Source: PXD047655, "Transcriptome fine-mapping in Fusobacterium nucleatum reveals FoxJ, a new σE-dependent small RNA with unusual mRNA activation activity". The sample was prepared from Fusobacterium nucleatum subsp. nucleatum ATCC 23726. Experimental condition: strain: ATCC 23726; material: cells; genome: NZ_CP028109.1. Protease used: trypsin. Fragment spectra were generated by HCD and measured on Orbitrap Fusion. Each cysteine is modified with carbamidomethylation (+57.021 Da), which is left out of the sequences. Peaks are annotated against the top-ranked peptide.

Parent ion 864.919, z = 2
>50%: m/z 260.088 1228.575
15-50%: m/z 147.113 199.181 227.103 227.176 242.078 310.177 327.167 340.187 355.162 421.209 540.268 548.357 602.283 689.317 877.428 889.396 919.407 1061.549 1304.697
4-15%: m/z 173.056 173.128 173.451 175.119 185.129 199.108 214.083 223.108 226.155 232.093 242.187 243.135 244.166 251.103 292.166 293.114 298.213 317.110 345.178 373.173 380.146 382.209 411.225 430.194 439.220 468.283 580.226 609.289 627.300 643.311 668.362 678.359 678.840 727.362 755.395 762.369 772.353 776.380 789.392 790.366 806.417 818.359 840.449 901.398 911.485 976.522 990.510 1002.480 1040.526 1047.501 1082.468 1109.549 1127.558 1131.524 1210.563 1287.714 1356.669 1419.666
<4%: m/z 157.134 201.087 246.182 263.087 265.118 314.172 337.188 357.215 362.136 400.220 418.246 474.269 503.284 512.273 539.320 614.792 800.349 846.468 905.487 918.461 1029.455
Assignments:
y(1) +K	147.113
y(2) +Y	310.177
y(3) +E	439.220
y(4) +Y	602.283
y(5) +S	689.317
y(6) +E	818.359
y(7) +A	889.396
y(8) +L	1002.480
y(9) +E	1131.524
y(10) +P	1228.575
y(10)^2+	614.792
y(11) +K	1356.669
y(11)^2+	678.840
b(2) +DG	173.056
b(3) +S	260.088
b(4) +I	373.173
b(7) +KPE	727.362
b(8) +L	840.449
b(9) +A	911.485
b(10) +E	1040.526
b(11) +S	1127.558
b(13) +YE	1419.666
y(2)-H2O	292.166
y(3)-H2O	421.209
y(6)-H2O	800.349
y(10)-H2O	1210.563
b(3)-H2O	242.078
b(4)-H2O	355.162
b(11)-H2O	1109.549
a(3)	232.093
a(4)	345.178
internal-LA-CO	157.134
internal-LA	185.129
internal-PE-CO	199.108
internal-AE	201.087
internal-SY-CO	223.108
internal-KP	226.155
internal-PE	227.103
internal-IK	242.187
internal-EL	243.135
internal-SY	251.103
internal-YE-CO	265.118
internal-YE	293.114
internal-ELA	314.172
internal-PEL	340.187
internal-ESY-H2O	362.136
internal-ESY	380.146
internal-PELA	411.225
internal-IKPE	468.283
internal-PELAE	540.268
internal-PELAES	627.300
Match: DGSIKPELAESYEYK, 0.99
Modifications: none
Calculated mass: 1727.8254 Da
Intensity explained: 65%
Cleavages seen: 13 of 14
Measured neutral mass: 1727.823 Da